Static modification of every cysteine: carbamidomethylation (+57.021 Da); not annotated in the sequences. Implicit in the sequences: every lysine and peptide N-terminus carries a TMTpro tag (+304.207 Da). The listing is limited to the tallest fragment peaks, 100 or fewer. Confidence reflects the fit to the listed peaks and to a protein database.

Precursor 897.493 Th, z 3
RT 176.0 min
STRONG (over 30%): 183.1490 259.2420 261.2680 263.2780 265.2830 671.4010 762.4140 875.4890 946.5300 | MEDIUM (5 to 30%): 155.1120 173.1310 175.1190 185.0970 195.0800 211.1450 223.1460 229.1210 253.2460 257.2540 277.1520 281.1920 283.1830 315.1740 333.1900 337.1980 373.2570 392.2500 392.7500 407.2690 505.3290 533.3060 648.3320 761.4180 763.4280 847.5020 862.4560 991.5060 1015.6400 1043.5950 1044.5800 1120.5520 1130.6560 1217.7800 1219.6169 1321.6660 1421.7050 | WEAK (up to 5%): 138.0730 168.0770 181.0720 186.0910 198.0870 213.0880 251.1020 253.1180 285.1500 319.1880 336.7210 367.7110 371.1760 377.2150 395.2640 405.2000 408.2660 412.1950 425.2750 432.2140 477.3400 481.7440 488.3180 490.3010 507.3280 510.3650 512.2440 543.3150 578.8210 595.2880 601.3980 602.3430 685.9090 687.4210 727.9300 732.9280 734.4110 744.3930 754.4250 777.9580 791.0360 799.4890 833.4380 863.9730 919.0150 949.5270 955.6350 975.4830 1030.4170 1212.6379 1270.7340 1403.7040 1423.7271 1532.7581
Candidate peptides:
  SLPCIAPLLTTVEETLDTVSAR - confident, 99%
Modified residues: only the fixed ones | Share of listed intensity explained: 41% | Bonds covered: 16 of 21 | Precursor neutral mass: 2689.457 Da | Order taken from the database: P3-C4, T18-V19, S20-A21
Peak assignments: 946.5300 (b6) | 762.4140 (b4) | 875.4890 (b5) | 1120.5520 (y10) | 862.4560 (y8) | 505.3290 (b2) | 991.5060 (y9) | 175.1190 (y1) | 761.4180 (y7) | 1219.6169 (y11) | 648.3320 (y6) | 1043.5950 (b7) | 847.5020 (a5) | 333.1900 (y3) | 533.3060 (y5) | 392.2500 (b1) | 315.1740 (y3-H2O) | 1421.7050 (y13) | 1403.7040 (y13-H2O) | 863.9730 (y16-H2O(2+)) | 425.2750 (int(PLLT)) | 371.1760 (int(LPC)) | 395.2640 (int(IAPL)) | 744.3930 (b4-H2O) | 477.3400 (a2)

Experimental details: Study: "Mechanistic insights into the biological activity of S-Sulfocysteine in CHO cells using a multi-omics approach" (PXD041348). This one is from Cricetulus griseus. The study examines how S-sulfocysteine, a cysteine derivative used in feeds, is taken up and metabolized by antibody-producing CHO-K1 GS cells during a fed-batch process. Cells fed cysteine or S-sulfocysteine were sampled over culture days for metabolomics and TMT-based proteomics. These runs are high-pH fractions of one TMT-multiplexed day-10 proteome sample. Digestion: trypsin. MS/MS acquired on timsTOF Pro.